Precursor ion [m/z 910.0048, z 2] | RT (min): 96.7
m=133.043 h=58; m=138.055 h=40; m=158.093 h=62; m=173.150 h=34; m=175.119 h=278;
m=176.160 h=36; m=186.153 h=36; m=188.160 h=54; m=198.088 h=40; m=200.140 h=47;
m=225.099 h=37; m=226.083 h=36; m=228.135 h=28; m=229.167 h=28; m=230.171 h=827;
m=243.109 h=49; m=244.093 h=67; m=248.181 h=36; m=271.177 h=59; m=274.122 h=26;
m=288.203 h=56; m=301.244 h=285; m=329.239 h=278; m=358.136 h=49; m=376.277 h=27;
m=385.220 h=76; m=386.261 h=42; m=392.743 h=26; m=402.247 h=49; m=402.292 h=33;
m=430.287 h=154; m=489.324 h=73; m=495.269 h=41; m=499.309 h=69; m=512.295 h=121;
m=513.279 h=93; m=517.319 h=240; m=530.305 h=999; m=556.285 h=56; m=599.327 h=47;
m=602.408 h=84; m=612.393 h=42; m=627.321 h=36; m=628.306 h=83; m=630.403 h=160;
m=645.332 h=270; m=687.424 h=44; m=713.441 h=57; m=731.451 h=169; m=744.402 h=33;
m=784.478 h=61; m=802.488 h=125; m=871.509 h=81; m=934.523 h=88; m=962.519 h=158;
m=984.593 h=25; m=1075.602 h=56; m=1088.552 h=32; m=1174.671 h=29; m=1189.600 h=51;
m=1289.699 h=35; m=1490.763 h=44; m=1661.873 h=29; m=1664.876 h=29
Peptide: [TMT6plex]-VTSLTAC[Carbamidomethyl]LVN[Deamidated]QNLR - 99%
Mods: a TMT 6/10/11-plex tag on the N-terminus, carbamidomethylation on C7 and deamidation on N10
Elemental formula: C74[13C]4H136N21[15N]O25S
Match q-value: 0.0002
Residues whose order the peaks leave open: none
Peak annotations: y(1) (175.119), y(2) (288.203), y(3) (402.247), y(4) (530.305), y(5) (645.332), y(6) (744.402), y(9) (1088.552), y(10) (1189.600), y(13) (1490.763), b(1) (329.239), b(2) (430.287), b(3) (517.319), b(4) (630.403), b(5) (731.451), b(6) (802.488), b(7) (962.519), b(8) (1075.602), b(9) (1174.671), b(10) (1289.699), y(1)-NH3 (158.093), y(2)-NH3 (271.177), y(3)-NH3 (385.220), y(4)-H2O (512.295), y(4)-NH3 (513.279), y(5)-NH3 (628.306), b(3)-H2O (499.309), b(4)-H2O (612.393), b(5)-H2O (713.441), b(6)-H2O (784.478), a(1) (301.244), a(2) (402.292), a(3) (489.324), a(4) (602.408), a(7) (934.523), internal-NL-CO (200.140), internal-NL (228.135), internal-QN (243.109), internal-N[Deamidated]Q (244.093), internal-C[Carbamidomethyl]L (274.122), internal-N[Deamidated]QN (358.136), imm(C(cam)) (133.043), cleaved tag (230.171)

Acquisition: Sampled organism(s): Mus musculus. Sample details: material: spinal cord, Triton X-100 insoluble fraction; extract: 0.5% Triton X-100 insoluble fraction. Digestion: trypsin. Spectra were acquired on Orbitrap Fusion Lumos.